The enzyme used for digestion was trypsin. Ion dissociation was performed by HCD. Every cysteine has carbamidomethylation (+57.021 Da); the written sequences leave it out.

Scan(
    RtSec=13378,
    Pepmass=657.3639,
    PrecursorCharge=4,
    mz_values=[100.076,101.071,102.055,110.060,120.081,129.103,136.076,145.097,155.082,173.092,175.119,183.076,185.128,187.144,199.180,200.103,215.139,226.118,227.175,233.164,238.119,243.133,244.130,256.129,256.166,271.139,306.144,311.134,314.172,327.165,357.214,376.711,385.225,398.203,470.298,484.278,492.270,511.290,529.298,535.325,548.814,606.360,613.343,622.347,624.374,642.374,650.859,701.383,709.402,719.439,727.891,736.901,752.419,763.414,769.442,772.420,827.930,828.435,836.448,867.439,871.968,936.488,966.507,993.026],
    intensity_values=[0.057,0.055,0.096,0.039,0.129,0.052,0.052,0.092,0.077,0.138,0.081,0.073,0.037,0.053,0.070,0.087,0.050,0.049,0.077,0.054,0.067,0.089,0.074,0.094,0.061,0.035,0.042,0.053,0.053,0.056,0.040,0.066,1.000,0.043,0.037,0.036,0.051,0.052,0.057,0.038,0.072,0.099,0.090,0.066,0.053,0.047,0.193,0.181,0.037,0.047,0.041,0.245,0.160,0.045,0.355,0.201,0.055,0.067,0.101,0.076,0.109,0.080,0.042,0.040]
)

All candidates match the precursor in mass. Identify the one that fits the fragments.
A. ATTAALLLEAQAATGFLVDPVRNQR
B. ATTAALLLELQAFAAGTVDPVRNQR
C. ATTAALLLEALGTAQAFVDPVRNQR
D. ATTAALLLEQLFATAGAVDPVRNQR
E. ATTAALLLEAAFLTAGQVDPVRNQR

ATTAALLLEAQAATGFLVDPVRNQR, listed as A. How many b and y ions does each candidate match? 16 for A, 10 for B, 11 for C, 10 for D and 11 for E.

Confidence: 98%
Assignments: 101.07 -> Imm-Q; 102.06 -> Imm-E; 120.08 -> Imm-F; 145.10 -> a2; 155.08 -> b2-18; 173.09 -> b2; 175.12 -> y1; 185.13 -> int(AL); 199.18 -> int(LL-28); 200.10 -> int(AQ); 215.14 -> int(LE-28); 226.12 -> int(TAA-18); 227.18 -> int(LL); 243.13 -> int(LE); 244.13 -> int(TAA); 256.13 -> b3-18; 256.17 -> int(AAL); 271.14 -> int(AQA); 306.14 -> int(TGF); 314.17 -> int(LEA); 327.17 -> b4-18; 357.21 -> int(TAAL); 376.71 -> y6-17(2+); 385.23 -> y6(2+); 398.20 -> b5-18; 492.27 -> y8(2+); 511.29 -> b6-18; 529.30 -> b6; 548.81 -> y9(2+); 613.34 -> y10-18(2+); 622.35 -> y10(2+); 624.37 -> b7-18; 650.86 -> y11(2+); 701.38 -> y12(2+); 727.89 -> y13-18(2+); 736.90 -> y13(2+); 752.42 -> y6-17; 763.41 -> y14-18(2+); 769.44 -> y6; 772.42 -> y14(2+); 827.93 -> y15-17(2+); 828.44 -> y15-17(2+) M+1; 836.45 -> y15(2+); 867.44 -> y7-17; 871.97 -> y16(2+); 936.49 -> y17(2+); 966.51 -> y8-17; 993.03 -> y18(2+)